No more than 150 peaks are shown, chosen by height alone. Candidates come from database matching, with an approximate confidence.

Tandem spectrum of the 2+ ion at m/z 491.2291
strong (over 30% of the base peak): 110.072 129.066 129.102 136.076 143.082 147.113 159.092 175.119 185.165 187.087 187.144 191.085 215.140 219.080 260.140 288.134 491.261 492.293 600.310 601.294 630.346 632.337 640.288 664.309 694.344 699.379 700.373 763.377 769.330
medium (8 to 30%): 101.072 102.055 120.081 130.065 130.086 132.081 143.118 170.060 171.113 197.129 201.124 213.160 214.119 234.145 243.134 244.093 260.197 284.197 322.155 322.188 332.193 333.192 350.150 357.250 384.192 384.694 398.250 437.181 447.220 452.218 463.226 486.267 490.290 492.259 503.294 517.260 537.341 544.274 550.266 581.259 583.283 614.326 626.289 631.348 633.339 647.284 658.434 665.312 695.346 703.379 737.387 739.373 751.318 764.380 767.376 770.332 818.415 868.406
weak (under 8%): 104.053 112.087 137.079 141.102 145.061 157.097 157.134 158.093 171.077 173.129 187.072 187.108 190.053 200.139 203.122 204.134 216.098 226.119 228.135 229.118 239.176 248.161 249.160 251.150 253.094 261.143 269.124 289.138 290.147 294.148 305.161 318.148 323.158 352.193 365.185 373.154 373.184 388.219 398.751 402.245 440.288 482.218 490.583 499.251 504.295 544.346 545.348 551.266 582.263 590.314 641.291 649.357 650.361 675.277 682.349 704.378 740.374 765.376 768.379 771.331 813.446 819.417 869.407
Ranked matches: {"SMVNLM[Oxidation]DR": "99%"}
Molecular formula: C38H68N12O14S2
Calculated monoisotopic mass: 980.4419 Da
Bonds covered: 6 of 7
Protein match: Calpain-1 catalytic subunit (Capn1, O35350)
Residues: 591-598
Organism: Mus musculus
Marked peaks:
Imm-M	104.053
Imm-R-NH3	112.087
y1-NH3	158.093
y1	175.119
a2	191.085
b2	219.080
y2	290.147
b3	318.148
y6-H2O++	373.184
y3	437.181
y4-CH4SO	486.267
y4	550.266
y4 iso1	551.266
y5-CH4SO	600.310
y5-NH3	647.284
y5	664.309
y5 iso1	665.312
y6-CH4SO	699.379
y6	763.377
y6 iso1	764.380

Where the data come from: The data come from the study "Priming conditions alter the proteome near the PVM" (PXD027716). The sample was obtained from Mus musculus. The sample: strain: T. gondii ME49 expressing GFP and luciferase; material: bone marrow-derived dendritic cells; treatment: Toxoplasma gondii infection; time: 2 h post-infection. The proteins were cleaved with trypsin. Fragmentation: HCD; instrument: Q Exactive HF.